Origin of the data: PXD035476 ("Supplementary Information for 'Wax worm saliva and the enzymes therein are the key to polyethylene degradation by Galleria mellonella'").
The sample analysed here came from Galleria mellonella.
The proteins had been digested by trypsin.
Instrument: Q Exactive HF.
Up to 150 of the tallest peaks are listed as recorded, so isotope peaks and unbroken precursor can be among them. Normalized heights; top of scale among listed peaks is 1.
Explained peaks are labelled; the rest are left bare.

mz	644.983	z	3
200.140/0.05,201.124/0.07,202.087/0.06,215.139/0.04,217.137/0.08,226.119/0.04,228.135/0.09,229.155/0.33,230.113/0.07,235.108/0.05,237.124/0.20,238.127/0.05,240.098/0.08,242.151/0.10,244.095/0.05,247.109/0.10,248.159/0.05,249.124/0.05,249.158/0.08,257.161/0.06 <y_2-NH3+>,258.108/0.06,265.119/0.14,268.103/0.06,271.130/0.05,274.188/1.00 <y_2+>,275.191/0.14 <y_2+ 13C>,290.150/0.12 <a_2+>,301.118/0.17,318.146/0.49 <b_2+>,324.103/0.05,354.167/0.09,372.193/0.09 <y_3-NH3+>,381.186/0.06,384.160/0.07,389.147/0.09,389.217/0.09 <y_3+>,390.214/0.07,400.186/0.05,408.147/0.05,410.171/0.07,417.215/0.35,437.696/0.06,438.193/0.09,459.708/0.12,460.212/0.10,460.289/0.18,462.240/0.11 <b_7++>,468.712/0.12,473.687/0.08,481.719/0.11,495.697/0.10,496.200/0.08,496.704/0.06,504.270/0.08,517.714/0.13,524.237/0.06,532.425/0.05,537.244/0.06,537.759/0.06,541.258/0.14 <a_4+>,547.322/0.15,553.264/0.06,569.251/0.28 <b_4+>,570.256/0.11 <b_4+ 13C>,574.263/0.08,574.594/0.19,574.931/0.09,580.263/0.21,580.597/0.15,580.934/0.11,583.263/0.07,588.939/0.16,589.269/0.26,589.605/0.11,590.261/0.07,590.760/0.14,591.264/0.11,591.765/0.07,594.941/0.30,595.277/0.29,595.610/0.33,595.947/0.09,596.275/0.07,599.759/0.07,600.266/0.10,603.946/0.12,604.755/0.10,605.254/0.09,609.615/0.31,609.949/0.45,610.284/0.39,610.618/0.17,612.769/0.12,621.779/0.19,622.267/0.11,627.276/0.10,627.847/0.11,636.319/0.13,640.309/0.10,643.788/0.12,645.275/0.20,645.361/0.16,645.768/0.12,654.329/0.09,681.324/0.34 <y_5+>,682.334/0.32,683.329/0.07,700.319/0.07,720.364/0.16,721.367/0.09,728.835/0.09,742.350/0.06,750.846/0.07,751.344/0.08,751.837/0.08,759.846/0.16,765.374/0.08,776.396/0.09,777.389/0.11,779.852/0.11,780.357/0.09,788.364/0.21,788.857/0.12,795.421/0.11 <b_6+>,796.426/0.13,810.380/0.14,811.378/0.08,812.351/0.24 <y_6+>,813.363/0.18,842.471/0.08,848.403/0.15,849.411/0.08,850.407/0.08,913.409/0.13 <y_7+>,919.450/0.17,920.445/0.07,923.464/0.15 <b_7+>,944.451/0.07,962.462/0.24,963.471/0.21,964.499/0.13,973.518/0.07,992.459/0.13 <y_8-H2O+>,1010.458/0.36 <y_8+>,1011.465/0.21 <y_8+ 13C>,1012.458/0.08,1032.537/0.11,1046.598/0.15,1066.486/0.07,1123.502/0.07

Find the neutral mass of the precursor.
Using (m/z − 1.00728) × 3, the mass is 1931.927 Da.

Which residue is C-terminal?
Arginine, symbol R.

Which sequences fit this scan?
#1 [+57.0215]-LM[+15.9949]NHILQPTMYEDVR (85%)

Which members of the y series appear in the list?
y2, y3, y5, y6, y7 and y8.

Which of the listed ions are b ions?
b2, b4, b6 and b7.

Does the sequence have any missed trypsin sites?
No, none.

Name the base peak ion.
Peak at m/z 274.188, assigned y_2+: the last 2 residues (VR), charge 1+.